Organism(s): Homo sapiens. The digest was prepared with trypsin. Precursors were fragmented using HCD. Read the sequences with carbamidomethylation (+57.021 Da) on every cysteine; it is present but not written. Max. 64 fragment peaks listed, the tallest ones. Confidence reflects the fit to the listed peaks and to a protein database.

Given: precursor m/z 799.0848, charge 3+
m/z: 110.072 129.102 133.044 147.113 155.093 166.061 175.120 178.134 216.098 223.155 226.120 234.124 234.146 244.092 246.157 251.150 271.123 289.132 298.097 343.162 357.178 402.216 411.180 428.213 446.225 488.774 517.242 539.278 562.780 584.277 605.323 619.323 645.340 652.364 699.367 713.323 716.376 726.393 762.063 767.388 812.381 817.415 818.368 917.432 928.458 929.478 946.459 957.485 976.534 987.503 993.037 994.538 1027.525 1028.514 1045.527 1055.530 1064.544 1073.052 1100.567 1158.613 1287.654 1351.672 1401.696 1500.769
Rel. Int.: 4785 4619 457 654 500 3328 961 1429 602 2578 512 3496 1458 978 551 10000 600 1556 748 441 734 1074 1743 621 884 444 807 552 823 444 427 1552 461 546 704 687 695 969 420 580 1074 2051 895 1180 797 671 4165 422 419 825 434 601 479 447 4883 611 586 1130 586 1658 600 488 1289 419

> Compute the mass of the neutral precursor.
Evaluating 3 × (m/z − 1.00728) gives 2394.233 Da.

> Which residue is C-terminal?
Lysine (K).

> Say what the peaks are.
147.113 -> y1 +K, 234.146 -> y2 +S, 446.225 -> y4 +PD, 716.376 -> y6 +NR, 817.415 -> y7 +T, 946.459 -> y8 +E, 1045.527 -> y9 +V, 1158.613 -> y10 +I, 1287.654 -> y11 +E, 1401.696 -> y12 +N, 1500.769 -> y13 +V, 993.037 -> y17 2+, 1073.052 -> y18 2+ +C, 251.150 -> b2 +LH, 411.180 -> b3 +C, 539.278 -> b4 +K, 652.364 -> b5 +I, 767.388 -> b6 +D, 619.323 -> b10 2+, 129.102 -> y1-H2O, 428.213 -> y4-H2O, 928.458 -> y8-H2O, 1027.525 -> y9-H2O, 1064.544 -> y18-NH3 2+, 976.534 -> b8-H2O, 488.774 -> b8-H2O 2+, 223.155 -> a2, 216.098 -> internal-TN, 244.092 -> internal-NE, 289.132 -> internal-CK, 298.097 -> internal-HC, 343.162 -> internal-VNE, 357.178 -> internal-NEI, 402.216 -> internal-CKI, 517.242 -> internal-CKID, 110.072 -> Imm-H, 133.044 -> Imm-C(cam)

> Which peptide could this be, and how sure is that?
LHCKIDKVNEIVETNRPDSK (99%)

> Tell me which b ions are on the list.
b2, b3, b4, b5, b6 and b10.

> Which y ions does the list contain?
y1, y2, y4, y6, y7, y8, y9, y10, y11, y12, y13, y17 and y18.

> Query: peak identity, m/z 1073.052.
Ion y18 2+ is the peak at m/z 1073.052: the last 18 residues (CKIDKVNEIVETNRPDSK), charge 2+.